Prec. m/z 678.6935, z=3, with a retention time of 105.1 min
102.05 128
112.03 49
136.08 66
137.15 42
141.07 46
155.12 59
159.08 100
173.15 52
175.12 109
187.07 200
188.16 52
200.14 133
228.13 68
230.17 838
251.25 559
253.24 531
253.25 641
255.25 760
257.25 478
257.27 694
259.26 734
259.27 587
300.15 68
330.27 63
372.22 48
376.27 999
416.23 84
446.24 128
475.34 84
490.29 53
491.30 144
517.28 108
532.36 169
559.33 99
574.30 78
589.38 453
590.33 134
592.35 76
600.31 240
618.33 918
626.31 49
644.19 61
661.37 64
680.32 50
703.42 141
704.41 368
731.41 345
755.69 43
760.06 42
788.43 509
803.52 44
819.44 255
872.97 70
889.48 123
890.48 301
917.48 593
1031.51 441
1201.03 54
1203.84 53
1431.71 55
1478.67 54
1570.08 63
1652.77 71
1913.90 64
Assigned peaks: 102.05 -> immonium E | 230.17 -> tag ion | 300.15 -> internal IGE | 376.27 -> y1 | 416.23 -> b2 | 475.34 -> y2 | 517.28 -> b3 | 532.36 -> y3 | 589.38 -> y4 | 590.33 -> a4 | 600.31 -> b4-H2O | 618.33 -> b4 | 703.42 -> a5 | 704.41 -> y5 | 731.41 -> b5 | 788.43 -> b6 | 819.44 -> y6 | 889.48 -> a7 | 890.48 -> y7 | 917.48 -> b7 | 1031.51 -> b8
Peptide call: [TMT6plex]-GETTIGENIADN[Deamidated]GGVK[TMT6plex]
Estimated confidence: almost certain
Theoretical neutral mass: 2033.0683 Da
Precursor error: -4.7 ppm
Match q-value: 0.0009
Protein: Endothelin-converting enzyme 1 (MGAL_10B028404, A0A8B6C8M8)
Organism: Mytilus galloprovincialis
Measured neutral mass: 2033.059 Da

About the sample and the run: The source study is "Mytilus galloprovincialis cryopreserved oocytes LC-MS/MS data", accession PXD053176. Taxonomy: Mytilus galloprovincialis. The peptides come from proteins digested with trypsin. Which instrument? LTQ Orbitrap Elite.